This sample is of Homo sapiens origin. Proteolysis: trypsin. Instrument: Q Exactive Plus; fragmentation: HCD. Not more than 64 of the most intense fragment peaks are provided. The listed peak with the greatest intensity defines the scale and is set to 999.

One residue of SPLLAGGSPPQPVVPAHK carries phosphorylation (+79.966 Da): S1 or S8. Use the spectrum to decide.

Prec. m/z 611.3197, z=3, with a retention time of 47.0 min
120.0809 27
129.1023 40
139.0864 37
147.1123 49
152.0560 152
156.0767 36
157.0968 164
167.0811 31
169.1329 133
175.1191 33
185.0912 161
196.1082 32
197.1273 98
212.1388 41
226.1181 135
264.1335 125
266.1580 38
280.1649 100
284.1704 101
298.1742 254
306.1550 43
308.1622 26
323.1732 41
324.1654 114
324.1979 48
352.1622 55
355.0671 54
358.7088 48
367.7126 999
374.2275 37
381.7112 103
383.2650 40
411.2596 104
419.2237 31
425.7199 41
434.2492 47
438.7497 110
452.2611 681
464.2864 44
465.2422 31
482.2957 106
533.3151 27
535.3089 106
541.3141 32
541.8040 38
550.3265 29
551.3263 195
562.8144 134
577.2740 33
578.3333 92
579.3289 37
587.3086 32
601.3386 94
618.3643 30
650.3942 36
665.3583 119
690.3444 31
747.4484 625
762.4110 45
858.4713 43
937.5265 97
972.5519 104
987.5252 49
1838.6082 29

Site = S8; peptide = SPLLAGGS[Phospho]PPQPVVPAHK. Evidence: b2 at 185.0912, b3 at 298.1742 and b5 at 482.2957. Fits S8. Does not fit S1.

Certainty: 99%
Ions assigned:
y1-18 129.10
y1 147.11
a2 157.10
b2-18 167.08
int PV-28 169.13
b2 185.09
int PV 197.13
int PQ 226.12
y2-18 266.16
b3-18 280.16
y2 284.17
b3 298.17
int PAH 306.16
y7^2+ 374.23
a4 383.27
b4 411.26
y4-18 434.25
y4 452.26
b5-18 464.29
b5 482.30
y10^2+ 535.31
y5 551.33
int PVVPAH 601.34
y6 650.39
b8-98 665.36
y7 747.45
b9-98 762.41
y8-17 858.47
y9 972.55
b11-98 987.53